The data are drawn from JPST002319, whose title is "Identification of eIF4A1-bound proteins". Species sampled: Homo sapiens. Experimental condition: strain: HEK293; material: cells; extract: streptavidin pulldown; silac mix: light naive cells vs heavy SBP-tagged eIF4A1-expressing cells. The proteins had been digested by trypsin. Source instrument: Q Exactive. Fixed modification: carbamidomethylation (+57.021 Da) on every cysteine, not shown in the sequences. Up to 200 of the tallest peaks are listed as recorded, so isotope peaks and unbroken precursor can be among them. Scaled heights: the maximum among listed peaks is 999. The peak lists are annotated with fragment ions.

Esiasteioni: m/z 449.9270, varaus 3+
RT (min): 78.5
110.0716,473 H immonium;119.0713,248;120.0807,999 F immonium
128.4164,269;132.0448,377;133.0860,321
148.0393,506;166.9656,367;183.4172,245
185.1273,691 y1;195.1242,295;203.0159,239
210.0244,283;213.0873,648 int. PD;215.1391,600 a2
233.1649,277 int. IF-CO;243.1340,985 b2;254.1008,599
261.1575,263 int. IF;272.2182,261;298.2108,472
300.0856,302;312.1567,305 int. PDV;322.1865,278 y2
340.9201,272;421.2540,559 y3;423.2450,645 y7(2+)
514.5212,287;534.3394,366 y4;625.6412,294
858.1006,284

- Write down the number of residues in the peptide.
  Residues: 11.

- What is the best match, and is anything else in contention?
  LEIFPDVLVHR[Label:13C(6)15N(4)]
Estimated confidence: 99%

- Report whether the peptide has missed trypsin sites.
  Zero.